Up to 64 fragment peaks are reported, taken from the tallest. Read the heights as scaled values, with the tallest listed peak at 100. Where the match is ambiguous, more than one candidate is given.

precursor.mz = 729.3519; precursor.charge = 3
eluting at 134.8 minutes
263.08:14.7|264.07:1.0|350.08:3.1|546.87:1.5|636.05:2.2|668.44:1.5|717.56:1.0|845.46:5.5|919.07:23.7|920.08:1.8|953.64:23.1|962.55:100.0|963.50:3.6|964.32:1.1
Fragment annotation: 263.08 y2; 350.08 y3; 845.46 b13++; 919.07 b14++; 962.55 b15++; 953.64 b15-H2O++
ID: [+229.1629]-AMTDTFTLQAHDQFSPF, probability 0.60; or anything else, probability 0.40
Measured neutral mass: 2185.034 Da

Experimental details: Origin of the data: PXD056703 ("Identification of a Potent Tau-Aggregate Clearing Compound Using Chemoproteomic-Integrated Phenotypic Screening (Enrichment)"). The sample derives from Homo sapiens. Experimental condition: strain: SH-SY5Y; material: cell lysate; extract: streptavidin enrichment of probe-labelled proteins. Enzymatic digestion was performed using trypsin. Instrument: Orbitrap Fusion Lumos (fragmentation by CID). The fragment scans are low resolution (about ±0.5 m/z).